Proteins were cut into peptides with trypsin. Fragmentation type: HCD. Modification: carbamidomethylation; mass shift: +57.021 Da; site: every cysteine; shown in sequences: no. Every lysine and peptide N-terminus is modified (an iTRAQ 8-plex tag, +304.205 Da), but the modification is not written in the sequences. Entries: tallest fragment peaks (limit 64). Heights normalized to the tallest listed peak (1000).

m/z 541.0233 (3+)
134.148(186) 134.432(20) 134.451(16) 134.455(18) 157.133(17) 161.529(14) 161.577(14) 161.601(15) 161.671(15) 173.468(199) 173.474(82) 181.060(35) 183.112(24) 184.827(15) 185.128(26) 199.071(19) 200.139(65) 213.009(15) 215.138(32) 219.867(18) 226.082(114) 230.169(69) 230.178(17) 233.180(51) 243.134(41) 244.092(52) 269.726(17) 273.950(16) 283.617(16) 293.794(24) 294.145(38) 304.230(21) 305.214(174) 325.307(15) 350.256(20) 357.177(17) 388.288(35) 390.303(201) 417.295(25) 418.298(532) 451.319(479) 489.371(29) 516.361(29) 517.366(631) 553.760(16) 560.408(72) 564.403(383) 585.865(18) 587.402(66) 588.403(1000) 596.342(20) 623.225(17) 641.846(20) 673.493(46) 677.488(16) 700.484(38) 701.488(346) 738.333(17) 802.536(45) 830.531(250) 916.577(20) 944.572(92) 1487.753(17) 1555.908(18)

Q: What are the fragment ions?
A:
ion	m/z
AL-CO internal	157.133
AL internal	185.128
LE-CO internal	215.138
EN-H2O internal	226.082
LE internal	243.134
EN internal	244.092
whole tag	305.214
LEN internal	357.177
a1	390.303
b1	418.298
y1	451.319
a2	489.371
b2	517.366
a3	560.408
y2	564.403
b3	588.403
a4	673.493
y3	677.488
b4	701.488
a5	802.536
b5	830.531
a6	916.577
b6	944.572

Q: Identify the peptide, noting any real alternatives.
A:
1. IVALENILK	0.99